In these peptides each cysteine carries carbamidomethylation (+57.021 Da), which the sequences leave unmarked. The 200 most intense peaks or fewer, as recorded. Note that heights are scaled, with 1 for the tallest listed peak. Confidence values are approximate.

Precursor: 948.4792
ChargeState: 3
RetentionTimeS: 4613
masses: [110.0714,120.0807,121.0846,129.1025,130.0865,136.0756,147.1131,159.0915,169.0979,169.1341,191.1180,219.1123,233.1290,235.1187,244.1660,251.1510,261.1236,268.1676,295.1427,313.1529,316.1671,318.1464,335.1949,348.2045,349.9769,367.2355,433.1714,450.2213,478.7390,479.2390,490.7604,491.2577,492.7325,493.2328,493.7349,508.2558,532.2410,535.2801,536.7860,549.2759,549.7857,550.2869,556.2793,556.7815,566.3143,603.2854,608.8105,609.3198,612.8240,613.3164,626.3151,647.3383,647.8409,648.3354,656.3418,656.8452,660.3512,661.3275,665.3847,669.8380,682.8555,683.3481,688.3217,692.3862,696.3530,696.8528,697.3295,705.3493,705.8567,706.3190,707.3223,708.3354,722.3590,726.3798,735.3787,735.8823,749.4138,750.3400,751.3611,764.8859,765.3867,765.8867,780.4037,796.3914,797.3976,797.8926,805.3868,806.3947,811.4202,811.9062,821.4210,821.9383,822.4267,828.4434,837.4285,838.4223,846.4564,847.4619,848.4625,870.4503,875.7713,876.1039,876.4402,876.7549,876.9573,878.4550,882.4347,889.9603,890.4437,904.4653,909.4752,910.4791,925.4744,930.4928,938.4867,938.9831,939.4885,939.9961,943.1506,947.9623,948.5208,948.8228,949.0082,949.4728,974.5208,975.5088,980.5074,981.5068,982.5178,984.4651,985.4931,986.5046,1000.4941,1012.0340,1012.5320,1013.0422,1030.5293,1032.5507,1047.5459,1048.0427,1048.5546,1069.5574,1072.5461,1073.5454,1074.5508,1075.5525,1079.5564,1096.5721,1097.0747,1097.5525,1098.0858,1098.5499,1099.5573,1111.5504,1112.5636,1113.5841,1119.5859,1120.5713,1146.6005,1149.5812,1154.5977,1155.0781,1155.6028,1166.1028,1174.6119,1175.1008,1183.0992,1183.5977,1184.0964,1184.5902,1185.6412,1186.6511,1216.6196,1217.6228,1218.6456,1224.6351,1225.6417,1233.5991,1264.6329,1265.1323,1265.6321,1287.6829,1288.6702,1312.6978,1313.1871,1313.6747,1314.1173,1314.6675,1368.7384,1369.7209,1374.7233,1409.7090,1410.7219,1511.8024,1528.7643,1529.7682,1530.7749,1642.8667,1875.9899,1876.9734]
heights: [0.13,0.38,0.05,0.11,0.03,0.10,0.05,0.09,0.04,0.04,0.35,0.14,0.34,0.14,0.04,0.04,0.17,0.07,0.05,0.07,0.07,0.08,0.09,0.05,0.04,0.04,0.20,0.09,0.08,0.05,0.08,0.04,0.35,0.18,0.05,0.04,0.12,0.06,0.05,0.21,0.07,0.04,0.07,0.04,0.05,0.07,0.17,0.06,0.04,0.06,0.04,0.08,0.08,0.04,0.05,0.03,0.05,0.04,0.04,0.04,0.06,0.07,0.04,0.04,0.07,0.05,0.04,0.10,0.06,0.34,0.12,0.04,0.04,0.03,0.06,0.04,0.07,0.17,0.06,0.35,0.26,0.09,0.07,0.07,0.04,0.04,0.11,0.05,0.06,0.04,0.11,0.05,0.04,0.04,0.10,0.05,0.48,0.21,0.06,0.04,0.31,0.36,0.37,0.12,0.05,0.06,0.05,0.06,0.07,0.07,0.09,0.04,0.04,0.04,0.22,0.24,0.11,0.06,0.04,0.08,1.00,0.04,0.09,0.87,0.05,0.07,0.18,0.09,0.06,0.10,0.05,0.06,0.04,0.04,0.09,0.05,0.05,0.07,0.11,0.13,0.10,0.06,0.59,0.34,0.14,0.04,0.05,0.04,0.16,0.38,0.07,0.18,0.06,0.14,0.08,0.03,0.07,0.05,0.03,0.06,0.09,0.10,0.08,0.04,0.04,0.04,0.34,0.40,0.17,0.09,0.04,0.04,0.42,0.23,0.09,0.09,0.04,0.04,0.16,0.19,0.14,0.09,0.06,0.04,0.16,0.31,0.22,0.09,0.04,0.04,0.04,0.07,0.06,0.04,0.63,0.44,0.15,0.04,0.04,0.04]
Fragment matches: 147.11: y1, 335.19: y3, 450.22: y4, 749.41: y7, 846.46: y8, 1032.55: y9, 1119.59: y10, 1216.62: y11, 608.81: y11^2, 1287.68: y12, 1528.76: y15, 764.89: y15^2, 821.42: y16^2, 889.96: y17^2, 1875.99: y18, 938.49: y18^2, 1012.03: y19^2, 1047.55: y20^2, 1097.07: y21^2, 1154.60: y22^2, 1183.10: y23^2, 1264.63: y24^2, 875.77: y25^3, 219.11: b2, 316.17: b3, 750.34: b7, 735.38: b14^2, 129.10: y1-18, 130.09: y1-17, 159.09: y3-18^2, 828.44: y8-18, 508.26: y9-17^2, 805.39: b16-18^2, 191.12: a2, 169.10: int AP, 233.13: int PY-28, 235.12: int PH, 251.15: int HL, 261.12: int PY, 268.17: int LPG, 313.15: int PGSA, 318.15: int PYG, 348.20: int PHL, 433.17: int PYGN(+0.98), 532.24: int PYGN(+0.98)V, 110.07: immonium H, 120.08: immonium F, 136.08: immonium Y, 121.08: immonium F iso1, 735.88: b14^2 iso1, 765.39: y15^2 iso1, 765.89: y15^2 iso2, 847.46: y8 iso1, 848.46: y8 iso2, 876.10: y25^3 iso1, 876.44: y25^3 iso2, 938.98: y18^2 iso1, 939.49: y18^2 iso2, 940.00: y18^2 iso3, 1012.53: y19^2 iso1, 1013.04: y19^2 iso2, 1048.04: y20^2 iso1, 1183.60: y23^2 iso1, 1184.10: y23^2 iso2, 1184.59: y23^2 iso3, 1217.62: y11 iso1, 1265.13: y24^2 iso1, 1265.63: y24^2 iso2, 1529.77: y15 iso1, 1530.77: y15 iso2
Plausible peptides:
1. AFPYGN(+0.98)VAFPHLPGSAPSWPSLVDTSK [fairly confident, 85%]
Formula: C134H191N31O38; Monoisotopic mass: 2842.3966 Da; Bond coverage: 21 of 26; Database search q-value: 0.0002; Organism: Homo sapiens; Neutral mass: 2842.416 Da

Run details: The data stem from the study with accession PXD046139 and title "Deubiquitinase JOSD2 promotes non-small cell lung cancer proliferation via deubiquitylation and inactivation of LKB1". The specimen is from Homo sapiens. Sample details: material: cell lysate affinity pull-down. Digestion protease: trypsin. Tandem mass spectra were obtained on Q Exactive Plus by means of HCD fragmentation.